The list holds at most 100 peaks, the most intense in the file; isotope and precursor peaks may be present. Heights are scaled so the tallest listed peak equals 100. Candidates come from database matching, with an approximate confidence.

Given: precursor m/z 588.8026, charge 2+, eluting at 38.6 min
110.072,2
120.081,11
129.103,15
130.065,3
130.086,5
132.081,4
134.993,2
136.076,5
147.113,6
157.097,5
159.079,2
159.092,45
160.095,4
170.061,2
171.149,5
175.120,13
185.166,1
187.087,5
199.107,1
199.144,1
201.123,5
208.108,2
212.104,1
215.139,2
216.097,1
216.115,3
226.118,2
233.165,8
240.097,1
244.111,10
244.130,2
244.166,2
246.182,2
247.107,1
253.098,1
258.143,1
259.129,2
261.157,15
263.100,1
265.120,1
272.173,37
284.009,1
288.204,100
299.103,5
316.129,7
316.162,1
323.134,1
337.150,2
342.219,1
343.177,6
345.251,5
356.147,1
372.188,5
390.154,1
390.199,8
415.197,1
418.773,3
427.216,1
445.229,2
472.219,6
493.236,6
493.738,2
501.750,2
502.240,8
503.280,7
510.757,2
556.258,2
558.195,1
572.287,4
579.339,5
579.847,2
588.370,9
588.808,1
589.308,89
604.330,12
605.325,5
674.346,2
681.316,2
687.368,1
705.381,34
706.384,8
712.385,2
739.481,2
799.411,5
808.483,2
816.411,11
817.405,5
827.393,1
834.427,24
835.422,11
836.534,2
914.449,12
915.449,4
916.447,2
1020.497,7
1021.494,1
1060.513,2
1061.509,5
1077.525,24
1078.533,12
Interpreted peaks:
147.113 → y(1) +K
261.157 → y(2) +N
390.199 → y(3) +E
503.280 → y(4) +L
604.330 → y(5) +T
705.381 → y(6) +T
834.427 → y(7) +E
1020.497 → y(8) +W
510.757 → y(8)^2
1077.525 → y(9) +G
157.097 → b(2) +VG
343.177 → b(3) +W
472.219 → b(4) +E
130.086 → y(1)-NH3
244.130 → y(2)-NH3
372.188 → y(3)-H2O
687.368 → y(6)-H2O
816.411 → y(7)-H2O
501.750 → y(8)-H2O^2
502.240 → y(8)-NH3^2
1060.513 → y(9)-NH3
129.103 → a(2)
215.139 → int(TL)
216.115 → int(GW-CO)
244.111 → int(GW)
316.129 → int(WE)
445.229 → int(ETTL)
159.092 → imm W
160.095 → imm W+i
706.384 → y(6)+i
1021.494 → y(8)+i
1078.533 → y(9)+i
Shortlist:
1. VGWETTLENK (0.99)
Modified residues: none
Calculated mass: 1175.5823 Da
Precursor error: +7.1 ppm
Protein match: Neurotrophin receptor-interacting factor homolog (ZNF274, Q96GC6)
Observed mass: 1175.591 Da

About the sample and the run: This sample is of Homo sapiens origin. Tandem mass spectra were obtained by HCD.